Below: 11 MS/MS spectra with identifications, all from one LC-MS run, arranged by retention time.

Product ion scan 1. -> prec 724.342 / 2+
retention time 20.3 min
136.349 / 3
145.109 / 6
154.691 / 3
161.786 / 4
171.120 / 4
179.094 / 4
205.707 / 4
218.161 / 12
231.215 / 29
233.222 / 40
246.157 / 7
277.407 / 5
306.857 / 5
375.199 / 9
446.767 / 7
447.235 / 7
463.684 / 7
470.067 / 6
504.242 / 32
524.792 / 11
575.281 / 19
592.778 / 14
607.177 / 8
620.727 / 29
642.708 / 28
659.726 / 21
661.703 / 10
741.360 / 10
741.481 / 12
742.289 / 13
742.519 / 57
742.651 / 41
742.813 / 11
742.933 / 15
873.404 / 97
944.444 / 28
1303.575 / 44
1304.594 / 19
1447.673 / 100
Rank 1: (itraq4)-TEEAPAEENASR
ID confidence: fairly confident
Molecular formula: C55[13C]3H94N17[15N]O25
Calculated monoisotopic mass: 1446.6709 Da
Peak assignments: 1447.673 = precursor, 873.404 = y8, 504.242 = b3, 944.444 = y9, 575.281 = b4, 218.161 = a1, 375.199 = b2, 246.157 = b1, 447.235 = y4, 145.109 = cleaved tag

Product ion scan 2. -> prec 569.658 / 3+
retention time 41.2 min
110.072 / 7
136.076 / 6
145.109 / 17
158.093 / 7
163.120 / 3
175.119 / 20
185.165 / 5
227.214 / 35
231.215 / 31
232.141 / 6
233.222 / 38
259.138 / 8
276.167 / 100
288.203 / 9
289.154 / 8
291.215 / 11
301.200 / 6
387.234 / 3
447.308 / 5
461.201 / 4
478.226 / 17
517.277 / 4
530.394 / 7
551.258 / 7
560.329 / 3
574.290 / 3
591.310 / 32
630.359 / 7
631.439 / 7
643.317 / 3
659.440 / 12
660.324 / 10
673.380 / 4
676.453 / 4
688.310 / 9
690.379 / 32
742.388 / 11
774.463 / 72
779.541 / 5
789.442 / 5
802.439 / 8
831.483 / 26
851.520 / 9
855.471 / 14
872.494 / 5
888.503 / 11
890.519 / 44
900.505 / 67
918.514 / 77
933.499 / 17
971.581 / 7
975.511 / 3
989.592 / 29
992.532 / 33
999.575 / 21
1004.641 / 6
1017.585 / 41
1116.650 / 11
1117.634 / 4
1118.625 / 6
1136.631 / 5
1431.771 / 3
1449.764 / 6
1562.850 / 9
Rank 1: (itraq4)-IK(itraq4)EDGSVVISDTR
ID confidence: confident
Molecular formula: C67[13C]6H127N19[15N]2O25
Calculated monoisotopic mass: 1705.9454 Da
Peak assignments: 276.167 = y2, 918.514 = b6, 774.463 = b4, 900.505 = b6-H2O, 890.519 = a6, 1017.585 = b7, 690.379 = y6, 591.310 = y5, 989.592 = a7, 831.483 = b5, 999.575 = b7-H2O, 175.119 = y1, 478.226 = y4, 933.499 = y9, 145.109 = cleaved tag, 659.440 = b3, 1116.650 = b8, 259.138 = y2-NH3, 158.093 = y1-NH3, 530.394 = b2, 631.439 = a3, 1449.764 = y12, 789.442 = y7, 461.201 = y4-NH3, 517.277 = K(itraq4)ED internal, 574.290 = y5-NH3

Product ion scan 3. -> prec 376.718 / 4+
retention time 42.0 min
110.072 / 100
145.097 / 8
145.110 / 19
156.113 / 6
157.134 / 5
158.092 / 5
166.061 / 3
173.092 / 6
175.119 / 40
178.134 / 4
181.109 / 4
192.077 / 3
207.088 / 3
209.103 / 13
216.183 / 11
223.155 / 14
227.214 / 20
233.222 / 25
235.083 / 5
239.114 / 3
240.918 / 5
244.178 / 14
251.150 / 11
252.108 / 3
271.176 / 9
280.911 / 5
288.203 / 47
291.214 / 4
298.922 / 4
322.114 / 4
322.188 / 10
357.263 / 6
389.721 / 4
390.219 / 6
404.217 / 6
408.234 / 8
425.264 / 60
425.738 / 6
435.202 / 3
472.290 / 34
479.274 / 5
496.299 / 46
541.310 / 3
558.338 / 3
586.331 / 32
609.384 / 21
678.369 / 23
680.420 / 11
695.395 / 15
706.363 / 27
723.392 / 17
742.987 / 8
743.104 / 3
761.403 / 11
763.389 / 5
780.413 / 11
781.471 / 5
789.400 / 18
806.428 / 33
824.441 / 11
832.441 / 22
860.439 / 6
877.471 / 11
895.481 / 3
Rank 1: (itraq4)-VLDNHTALAHIR
ID confidence: confident
Molecular formula: C63[13C]3H110N21[15N]O18
Calculated monoisotopic mass: 1502.8439 Da
Peak assignments: 110.072 = immonium H, 425.264 = y3, 288.203 = y2, 496.299 = y4, 175.119 = y1, 472.290 = b3, 806.428 = b6-H2O, 586.331 = b4, 706.363 = b5-NH3, 609.384 = y5, 145.110 = cleaved tag, 723.392 = b5, 695.395 = a5, 223.155 = HI-CO internal, 244.178 = b1, 209.103 = AH internal, 877.471 = b7-H2O, 824.441 = b6, 251.150 = HI internal, 216.183 = a1, 680.420 = y6, 322.188 = LAH internal, 271.176 = y2-NH3, 145.097 = TA-CO internal, 408.234 = y3-NH3, 173.092 = TA internal, 357.263 = b2, 479.274 = y4-NH3, 158.092 = y1-NH3, 781.471 = y7, 181.109 = AH-CO internal, 239.114 = HT internal, 252.108 = NH internal, 558.338 = a4, 895.481 = b7

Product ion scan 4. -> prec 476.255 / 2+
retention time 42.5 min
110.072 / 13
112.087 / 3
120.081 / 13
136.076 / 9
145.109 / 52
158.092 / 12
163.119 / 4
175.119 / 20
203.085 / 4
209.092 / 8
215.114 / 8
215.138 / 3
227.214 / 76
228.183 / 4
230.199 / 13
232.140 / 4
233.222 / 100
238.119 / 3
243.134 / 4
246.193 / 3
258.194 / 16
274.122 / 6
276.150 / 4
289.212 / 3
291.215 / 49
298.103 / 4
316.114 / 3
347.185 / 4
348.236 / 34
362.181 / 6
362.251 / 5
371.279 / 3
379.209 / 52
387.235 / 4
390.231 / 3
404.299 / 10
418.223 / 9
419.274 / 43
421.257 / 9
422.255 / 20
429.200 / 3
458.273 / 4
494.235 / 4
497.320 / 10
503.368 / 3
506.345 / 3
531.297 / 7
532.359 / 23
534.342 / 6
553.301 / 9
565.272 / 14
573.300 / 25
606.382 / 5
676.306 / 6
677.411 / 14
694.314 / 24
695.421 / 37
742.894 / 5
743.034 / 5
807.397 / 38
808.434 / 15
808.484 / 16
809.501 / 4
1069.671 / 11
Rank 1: (itraq4)-IEADFGR
ID confidence: confident
Molecular formula: C39[13C]3H66N11[15N]O13
Calculated monoisotopic mass: 950.4943 Da
Peak assignments: 145.109 = cleaved tag, 379.209 = y3, 573.300 = b4, 694.314 = y6, 175.119 = y1, 258.194 = b1, 565.272 = y5, 120.081 = immonium F, 230.199 = a1, 158.092 = y1-NH3, 215.114 = y2-NH3, 362.181 = y3-NH3, 676.306 = y6-H2O, 232.140 = y2, 458.273 = b3, 298.103 = EAD-H2O internal, 387.235 = b2, 494.235 = y4, 316.114 = EAD internal, 112.087 = immonium R-NH3

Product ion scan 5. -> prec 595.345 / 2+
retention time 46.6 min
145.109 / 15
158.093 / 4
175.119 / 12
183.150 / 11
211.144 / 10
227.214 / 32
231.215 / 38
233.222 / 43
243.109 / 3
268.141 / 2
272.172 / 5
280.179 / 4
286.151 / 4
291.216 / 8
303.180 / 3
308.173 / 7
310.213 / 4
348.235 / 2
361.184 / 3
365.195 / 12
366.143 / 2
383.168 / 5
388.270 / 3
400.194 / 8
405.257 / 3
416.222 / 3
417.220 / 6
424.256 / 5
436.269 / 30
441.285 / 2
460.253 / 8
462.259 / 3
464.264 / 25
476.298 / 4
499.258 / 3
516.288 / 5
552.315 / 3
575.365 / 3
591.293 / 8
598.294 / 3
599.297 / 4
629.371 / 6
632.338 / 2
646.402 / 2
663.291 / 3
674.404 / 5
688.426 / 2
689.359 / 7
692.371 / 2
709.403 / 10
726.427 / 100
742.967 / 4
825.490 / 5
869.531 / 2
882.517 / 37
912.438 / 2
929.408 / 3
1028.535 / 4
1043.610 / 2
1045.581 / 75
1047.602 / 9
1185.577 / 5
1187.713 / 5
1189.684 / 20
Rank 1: (itraq4)-YGVPIVNQR
ID confidence: confident
Molecular formula: C51[13C]3H88N15[15N]O14
Calculated monoisotopic mass: 1188.6737 Da
Peak assignments: 726.427 = y6, 882.517 = y8, 436.269 = a3, 464.264 = b3, 1189.684 = precursor, 145.109 = cleaved tag, 365.195 = b2, 175.119 = y1, 183.150 = PI-CO internal, 211.144 = PI internal, 709.403 = y6-NH3, 400.194 = y3-NH3, 308.173 = b1, 417.220 = y3, 629.371 = y5, 674.404 = b5, 424.256 = PIVN internal, 825.490 = y7, 516.288 = y4, 310.213 = VPI internal, 286.151 = y2-NH3, 280.179 = a1, 158.093 = y1-NH3, 499.258 = y4-NH3, 243.109 = NQ internal, 303.180 = y2, 552.315 = PIVNQ internal, 646.402 = a5

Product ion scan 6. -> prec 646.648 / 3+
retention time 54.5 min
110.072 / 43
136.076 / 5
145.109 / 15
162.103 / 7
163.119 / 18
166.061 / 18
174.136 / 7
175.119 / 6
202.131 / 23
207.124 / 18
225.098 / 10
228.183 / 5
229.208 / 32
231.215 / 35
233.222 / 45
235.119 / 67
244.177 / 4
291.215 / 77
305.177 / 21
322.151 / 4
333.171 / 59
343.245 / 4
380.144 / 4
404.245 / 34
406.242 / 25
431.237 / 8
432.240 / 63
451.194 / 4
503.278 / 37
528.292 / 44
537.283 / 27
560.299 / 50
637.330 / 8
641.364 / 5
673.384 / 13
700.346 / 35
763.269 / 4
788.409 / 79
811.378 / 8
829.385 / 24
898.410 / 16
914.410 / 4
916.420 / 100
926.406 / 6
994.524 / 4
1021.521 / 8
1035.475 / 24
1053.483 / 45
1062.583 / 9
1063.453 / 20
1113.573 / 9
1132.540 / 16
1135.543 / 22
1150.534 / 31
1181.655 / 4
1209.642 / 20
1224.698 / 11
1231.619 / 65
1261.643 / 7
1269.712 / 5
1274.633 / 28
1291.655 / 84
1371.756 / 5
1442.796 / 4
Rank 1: (itraq4)-GMVAGLDPHSEYMDK(itraq4)
ID confidence: confident
Molecular formula: C78[13C]6H132N20[15N]2O26S2
Calculated monoisotopic mass: 1936.9267 Da
Peak assignments: 916.420 = y6, 788.409 = b7, 291.215 = y1, 235.119 = PH internal, 432.240 = b3, 333.171 = b2, 560.299 = b5, 1053.483 = y7, 110.072 = immonium H, 503.278 = b4, 700.346 = y4, 404.245 = a3, 1150.534 = y8, 537.283 = y3, 406.242 = y2, 829.385 = y5, 1035.475 = y7-H2O, 202.131 = b1, 305.177 = a2, 207.124 = PH-CO internal, 898.410 = y6-H2O, 145.109 = cleaved tag, 673.384 = b6, 225.098 = HS internal, 811.378 = y5-H2O, 174.136 = a1, 136.076 = immonium Y, 322.151 = PHS internal, 380.144 = SEY internal, 451.194 = PHSE internal

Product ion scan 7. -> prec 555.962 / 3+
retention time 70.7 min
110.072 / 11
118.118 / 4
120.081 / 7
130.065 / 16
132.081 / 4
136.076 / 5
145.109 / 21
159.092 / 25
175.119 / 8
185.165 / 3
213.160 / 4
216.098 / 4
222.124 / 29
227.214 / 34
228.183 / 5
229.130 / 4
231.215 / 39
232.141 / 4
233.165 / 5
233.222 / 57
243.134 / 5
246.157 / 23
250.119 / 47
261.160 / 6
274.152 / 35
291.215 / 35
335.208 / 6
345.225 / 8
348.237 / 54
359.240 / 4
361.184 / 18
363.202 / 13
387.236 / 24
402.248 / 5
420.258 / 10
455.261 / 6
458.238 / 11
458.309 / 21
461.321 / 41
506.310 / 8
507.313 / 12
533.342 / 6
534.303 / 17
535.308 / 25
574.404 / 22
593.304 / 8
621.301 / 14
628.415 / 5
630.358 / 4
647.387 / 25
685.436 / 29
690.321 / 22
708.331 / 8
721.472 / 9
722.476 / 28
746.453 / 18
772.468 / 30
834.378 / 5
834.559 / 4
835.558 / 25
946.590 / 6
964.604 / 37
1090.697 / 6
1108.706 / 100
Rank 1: (itraq4)-SEPYSWSGAVLVAR
ID confidence: confident
Molecular formula: C73[13C]3H116N19[15N]O22
Calculated monoisotopic mass: 1664.8644 Da
Peak assignments: 772.468 = y8, 685.436 = y7, 159.092 = immonium W, 246.157 = y2, 690.321 = b5-H2O, 145.109 = cleaved tag, 458.309 = y4, 361.184 = b2, 621.301 = b4, 458.238 = b3, 708.331 = b5, 345.225 = y3, 175.119 = y1, 593.304 = a4, 136.076 = immonium Y, 628.415 = y6, 232.141 = b1, 229.130 = y2-NH3, 216.098 = SGA internal

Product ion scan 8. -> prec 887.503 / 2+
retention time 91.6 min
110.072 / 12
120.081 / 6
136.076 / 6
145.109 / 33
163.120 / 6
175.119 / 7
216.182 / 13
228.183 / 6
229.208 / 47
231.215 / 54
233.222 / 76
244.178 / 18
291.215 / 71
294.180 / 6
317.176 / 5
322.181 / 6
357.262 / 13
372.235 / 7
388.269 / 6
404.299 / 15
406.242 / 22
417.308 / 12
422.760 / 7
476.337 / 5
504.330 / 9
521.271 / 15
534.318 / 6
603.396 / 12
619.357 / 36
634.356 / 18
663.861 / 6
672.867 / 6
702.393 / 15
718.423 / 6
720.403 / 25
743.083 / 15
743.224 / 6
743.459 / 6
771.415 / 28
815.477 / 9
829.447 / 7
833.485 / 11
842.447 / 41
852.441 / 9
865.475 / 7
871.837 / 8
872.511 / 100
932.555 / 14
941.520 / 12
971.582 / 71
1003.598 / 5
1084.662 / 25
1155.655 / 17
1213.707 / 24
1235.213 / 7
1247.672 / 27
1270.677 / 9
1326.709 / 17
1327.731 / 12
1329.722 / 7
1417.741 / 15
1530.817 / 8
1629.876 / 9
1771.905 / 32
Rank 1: (itraq4)-VLFDTLVAHLDDK(itraq4)
ID confidence: confident
Molecular formula: C76[13C]6H132N18[15N]2O23
Calculated monoisotopic mass: 1772.9916 Da
Peak assignments: 291.215 = y1, 842.447 = y6, 619.357 = b4, 145.109 = cleaved tag, 771.415 = y5, 720.403 = b5, 406.242 = y2, 634.356 = y4, 244.178 = b1, 1155.655 = y9, 702.393 = b5-H2O, 1417.741 = y11, 521.271 = y3, 932.555 = b7, 216.182 = a1, 357.262 = b2, 110.072 = immonium H, 941.520 = y7, 833.485 = b6, 1270.677 = y10, 815.477 = b6-H2O, 504.330 = b3, 1530.817 = y12, 120.081 = immonium F, 1003.598 = b8, 476.337 = a3

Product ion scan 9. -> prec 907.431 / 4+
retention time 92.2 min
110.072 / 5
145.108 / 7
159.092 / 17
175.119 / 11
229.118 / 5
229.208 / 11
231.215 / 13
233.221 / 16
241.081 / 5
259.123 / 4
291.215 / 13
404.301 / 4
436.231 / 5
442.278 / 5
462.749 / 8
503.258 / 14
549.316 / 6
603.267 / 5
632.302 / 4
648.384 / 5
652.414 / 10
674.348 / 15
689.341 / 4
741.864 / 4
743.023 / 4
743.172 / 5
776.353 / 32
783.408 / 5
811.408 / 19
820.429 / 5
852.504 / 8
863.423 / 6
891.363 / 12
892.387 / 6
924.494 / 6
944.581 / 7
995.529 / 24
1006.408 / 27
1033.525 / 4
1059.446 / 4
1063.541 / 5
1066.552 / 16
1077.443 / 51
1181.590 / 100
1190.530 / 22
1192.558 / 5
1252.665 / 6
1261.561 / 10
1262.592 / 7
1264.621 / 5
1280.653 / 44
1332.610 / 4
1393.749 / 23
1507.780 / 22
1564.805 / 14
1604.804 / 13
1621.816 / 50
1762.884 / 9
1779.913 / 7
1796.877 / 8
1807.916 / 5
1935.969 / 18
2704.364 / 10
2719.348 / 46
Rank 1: (itraq4)-IAETDHLAADVLNGGWQEETAAIADDGSEGAAER
ID confidence: confident
Molecular formula: C149[13C]3H236N43[15N]O59
Calculated monoisotopic mass: 3625.6890 Da
Peak assignments: 1181.590 = b10, 1077.443 = y11, 1621.816 = b15, 1280.653 = b11, 776.353 = y8, 1006.408 = y10, 995.529 = b8, 1393.749 = b12, 1190.530 = y12, 1507.780 = b13, 811.408 = b6, 1935.969 = b17, 159.092 = immonium W, 1066.552 = b9, 674.348 = b5, 503.258 = y5, 1564.805 = b14, 1604.804 = b15-NH3, 175.119 = y1, 1261.561 = y13, 462.749 = b7^2, 1779.913 = a16, 145.108 = cleaved tag, 1252.665 = a11, 924.494 = b7, 110.072 = immonium H, 1807.916 = b16, 783.408 = a6, 1332.610 = y14, 632.302 = y6, 1059.446 = y11-H2O

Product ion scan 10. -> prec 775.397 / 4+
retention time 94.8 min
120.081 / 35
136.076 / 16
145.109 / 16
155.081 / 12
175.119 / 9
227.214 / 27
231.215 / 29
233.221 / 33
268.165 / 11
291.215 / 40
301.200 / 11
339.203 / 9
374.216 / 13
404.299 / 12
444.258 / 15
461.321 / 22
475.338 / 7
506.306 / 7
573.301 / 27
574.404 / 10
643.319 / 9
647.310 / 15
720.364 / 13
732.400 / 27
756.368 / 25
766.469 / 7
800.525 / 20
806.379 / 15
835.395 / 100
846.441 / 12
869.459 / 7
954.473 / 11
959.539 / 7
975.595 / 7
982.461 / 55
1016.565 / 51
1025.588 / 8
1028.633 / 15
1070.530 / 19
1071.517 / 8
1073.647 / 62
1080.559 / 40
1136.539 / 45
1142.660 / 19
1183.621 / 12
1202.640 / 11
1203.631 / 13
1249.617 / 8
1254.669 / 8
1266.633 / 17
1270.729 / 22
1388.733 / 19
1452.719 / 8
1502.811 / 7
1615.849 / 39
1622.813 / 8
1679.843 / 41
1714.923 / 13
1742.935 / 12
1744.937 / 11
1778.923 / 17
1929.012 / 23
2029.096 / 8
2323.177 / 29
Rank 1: (itraq4)-GLEEFDFPGLAVGGLSVGEPK(itraq4)PEM(ox)YR
ID confidence: confident
Molecular formula: C135[13C]6H216N32[15N]2O42S
Calculated monoisotopic mass: 3097.5674 Da
Peak assignments: 835.395 = b6, 982.461 = b7, 1016.565 = y7-CH4SO, 1136.539 = b9, 1679.843 = y14, 1080.559 = y7, 1615.849 = y14-CH4SO, 120.081 = immonium F, 573.301 = b4, 1388.733 = y11-CH4SO, 1778.923 = y15, 1266.633 = y9, 145.109 = cleaved tag, 136.076 = immonium Y, 647.310 = y5-CH4SO, 444.258 = b3, 720.364 = b5, 1714.923 = y15-CH4SO, 268.165 = PGL internal, 954.473 = a7, 339.203 = PGLA internal, 175.119 = y1, 1622.813 = y13, 1452.719 = y11, 1249.617 = b10

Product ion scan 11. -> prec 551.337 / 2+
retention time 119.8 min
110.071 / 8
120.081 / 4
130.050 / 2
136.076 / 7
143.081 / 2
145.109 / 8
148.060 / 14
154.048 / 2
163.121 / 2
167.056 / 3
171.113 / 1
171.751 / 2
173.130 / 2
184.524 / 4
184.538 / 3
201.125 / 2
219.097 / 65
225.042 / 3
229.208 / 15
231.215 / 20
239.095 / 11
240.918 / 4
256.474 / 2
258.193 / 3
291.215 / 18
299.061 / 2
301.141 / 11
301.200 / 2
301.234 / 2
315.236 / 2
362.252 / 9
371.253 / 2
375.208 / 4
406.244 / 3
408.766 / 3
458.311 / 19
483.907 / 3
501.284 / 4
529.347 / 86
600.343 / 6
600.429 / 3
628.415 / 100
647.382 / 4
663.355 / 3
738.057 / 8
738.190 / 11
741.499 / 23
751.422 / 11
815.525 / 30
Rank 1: (itraq4)-ITVAVIAAAE
ID confidence: confident
Molecular formula: C47[13C]3H88N11[15N]O15
Calculated monoisotopic mass: 1100.6563 Da
Peak assignments: 628.415 = b5, 529.347 = b4, 219.097 = y2, 741.499 = b6, 458.311 = b3, 148.060 = y1, 145.109 = cleaved tag, 258.193 = b1, 143.081 = AA internal, 130.050 = y1-H2O, 201.125 = TV internal, 173.130 = TV-CO internal, 171.113 = VA internal

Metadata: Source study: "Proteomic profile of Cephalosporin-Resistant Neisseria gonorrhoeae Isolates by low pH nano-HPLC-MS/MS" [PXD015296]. The sample comes from Neisseria gonorrhoeae. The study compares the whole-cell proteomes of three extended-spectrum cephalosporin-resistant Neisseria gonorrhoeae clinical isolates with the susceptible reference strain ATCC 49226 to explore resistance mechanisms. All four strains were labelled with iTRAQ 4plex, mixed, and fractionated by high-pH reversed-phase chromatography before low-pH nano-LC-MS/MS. Experimental condition: material: cells; medium: GC agar; time: 20 h growth; extract: whole-cell lysate, tryptic peptides; itraq channels: reference strain ATCC 49226 (114) and three cephalosporin-resistant clinical isolates (115, 116, 117). Enzymatic digestion was performed using trypsin. Source instrument: Q Exactive.